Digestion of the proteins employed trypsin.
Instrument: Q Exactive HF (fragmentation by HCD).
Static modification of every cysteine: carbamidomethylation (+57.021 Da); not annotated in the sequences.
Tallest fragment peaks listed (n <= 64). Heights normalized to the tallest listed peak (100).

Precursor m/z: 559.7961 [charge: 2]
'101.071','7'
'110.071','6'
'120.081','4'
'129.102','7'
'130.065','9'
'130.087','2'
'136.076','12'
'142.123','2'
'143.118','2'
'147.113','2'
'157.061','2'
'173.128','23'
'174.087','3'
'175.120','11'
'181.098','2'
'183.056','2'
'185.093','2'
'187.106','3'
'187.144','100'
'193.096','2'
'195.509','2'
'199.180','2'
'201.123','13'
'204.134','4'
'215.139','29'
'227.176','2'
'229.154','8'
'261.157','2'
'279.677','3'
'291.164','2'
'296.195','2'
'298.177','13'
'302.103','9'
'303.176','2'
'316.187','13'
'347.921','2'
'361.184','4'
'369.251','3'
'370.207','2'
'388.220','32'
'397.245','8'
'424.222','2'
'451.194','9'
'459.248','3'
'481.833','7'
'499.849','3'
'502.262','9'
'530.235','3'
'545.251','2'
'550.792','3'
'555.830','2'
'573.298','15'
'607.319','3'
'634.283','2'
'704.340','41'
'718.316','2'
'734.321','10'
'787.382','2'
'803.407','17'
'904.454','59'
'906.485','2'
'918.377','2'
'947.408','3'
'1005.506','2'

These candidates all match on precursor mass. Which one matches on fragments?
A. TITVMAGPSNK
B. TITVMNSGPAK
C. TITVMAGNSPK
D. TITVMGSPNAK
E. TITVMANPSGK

Final answer: E, TITVMANPSGK.

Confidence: firm
Marked peaks:
mz,ion
129.10,y1-H2O
130.09,y1-NH3
147.11,y1
173.13,internal TV-CO
185.09,internal PS
187.11,y2-NH3
187.14,a2
201.12,internal TV
204.13,y2
215.14,b2
291.16,y3
298.18,b3-H2O
316.19,b3
370.21,y4-H2O
388.22,y4
397.25,b4-H2O
502.26,y5
550.79,prec-H2O 2+
573.30,y6
704.34,y7
803.41,y8
904.45,y9